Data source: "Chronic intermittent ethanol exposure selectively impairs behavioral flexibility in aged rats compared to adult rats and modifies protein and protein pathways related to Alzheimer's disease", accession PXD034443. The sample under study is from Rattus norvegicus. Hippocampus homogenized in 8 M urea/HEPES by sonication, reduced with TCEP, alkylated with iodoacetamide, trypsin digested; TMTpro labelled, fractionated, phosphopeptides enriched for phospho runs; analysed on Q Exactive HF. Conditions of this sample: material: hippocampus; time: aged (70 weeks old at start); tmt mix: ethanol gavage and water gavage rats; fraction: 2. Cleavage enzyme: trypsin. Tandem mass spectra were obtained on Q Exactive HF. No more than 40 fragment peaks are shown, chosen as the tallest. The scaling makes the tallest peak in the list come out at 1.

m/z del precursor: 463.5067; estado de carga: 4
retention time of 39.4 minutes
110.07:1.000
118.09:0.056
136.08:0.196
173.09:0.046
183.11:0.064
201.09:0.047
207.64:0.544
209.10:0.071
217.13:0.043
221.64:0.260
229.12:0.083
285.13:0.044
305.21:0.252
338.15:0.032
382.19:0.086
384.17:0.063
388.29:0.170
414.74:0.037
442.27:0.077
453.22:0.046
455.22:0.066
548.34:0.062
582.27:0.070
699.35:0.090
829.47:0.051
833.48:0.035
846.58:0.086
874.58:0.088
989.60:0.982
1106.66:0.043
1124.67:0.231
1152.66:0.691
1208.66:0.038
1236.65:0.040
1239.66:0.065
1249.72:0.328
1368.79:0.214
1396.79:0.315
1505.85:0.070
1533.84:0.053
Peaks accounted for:
- 110.07: imm H
- 118.09: y1
- 136.08: imm Y
- 173.09: AE-CO internal
- 201.09: AE internal
- 209.10: HA internal
- 221.64: b1++
- 229.12: y2-H2O
- 285.13: FH internal
- 305.21: cleaved tag
- 338.15: HAE internal
- 382.19: PFH internal
- 442.27: b1
- 453.22: PFHA internal
- 455.22: y4
- 548.34: K(tmtpro)D internal
- 582.27: PFHAE internal
- 699.35: y6
- 846.58: a2
- 874.58: b2
- 989.60: b3
- 1124.67: a4
- 1152.66: b4
- 1249.72: b5
- 1368.79: a6
- 1396.79: b6
- 1505.85: a7
- 1533.84: b7
Best hit: (tmtpro)-HK(tmtpro)DYPFHAEV [99%]
PTMs: a TMTpro tag on the N-terminus and a TMTpro tag on K2
Chemical formula: C74[13C]14H129N17[15N]4O22
Theoretical neutral mass: 1849.9972 Da
Mass error: +0.3 ppm
Explained intensity: 83%
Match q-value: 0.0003
Neutral mass: 1849.998 Da